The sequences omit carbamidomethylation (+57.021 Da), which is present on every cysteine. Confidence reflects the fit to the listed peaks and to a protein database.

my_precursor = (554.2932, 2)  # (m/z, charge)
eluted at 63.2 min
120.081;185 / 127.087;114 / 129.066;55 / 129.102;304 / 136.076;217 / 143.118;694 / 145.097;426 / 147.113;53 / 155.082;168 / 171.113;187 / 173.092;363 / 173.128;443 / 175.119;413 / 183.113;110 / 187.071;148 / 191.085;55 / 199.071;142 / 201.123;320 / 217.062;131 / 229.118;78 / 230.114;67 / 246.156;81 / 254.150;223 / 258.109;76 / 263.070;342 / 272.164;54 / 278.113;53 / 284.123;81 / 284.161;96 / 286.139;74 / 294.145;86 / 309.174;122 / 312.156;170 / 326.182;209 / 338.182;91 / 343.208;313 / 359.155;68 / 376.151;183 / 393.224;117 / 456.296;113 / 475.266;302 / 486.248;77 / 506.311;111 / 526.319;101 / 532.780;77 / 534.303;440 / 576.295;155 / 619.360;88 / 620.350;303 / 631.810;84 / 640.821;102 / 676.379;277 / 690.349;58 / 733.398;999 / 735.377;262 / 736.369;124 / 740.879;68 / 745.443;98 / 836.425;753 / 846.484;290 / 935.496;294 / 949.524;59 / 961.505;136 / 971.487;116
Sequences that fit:
1. ATVTDNLFAR [0.99]
Mods: none
Mass error: -0.2 ppm
Explained intensity: 30%
Bond coverage: 8 of 9
Species: Cupriavidus metallidurans
Measured neutral mass: 1106.572 Da
Order not shown by the fragments: A1-T2
Fragment matches: 175.119 y1 +R; 246.156 y2 +A; 393.224 y3 +F; 506.311 y4 +L; 620.350 y5 +N; 735.377 y6 +D; 836.425 y7 +T; 935.496 y8 +V; 173.092 b2 +AT; 272.164 b3 +V; 155.082 b2-H2O; 254.150 b3-H2O; 145.097 a2; 120.081 imm F
Looks chimeric with: M[+15.9949]DLGGYLPAR (2+, m/z 554.78): 263.070 b2; 343.208 y3; 376.151 b3; 456.296 y4; 619.360 y5; 676.379 y6; 733.398 y7; 846.484 y8; 961.505 y9

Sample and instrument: This one is from Cupriavidus metallidurans CH34. Sample conditions: medium: Tris-buffered mineral salt medium with sodium gluconate. The proteins had been digested by trypsin. MS2 spectra: HCD, acquired on Orbitrap Exploris 480.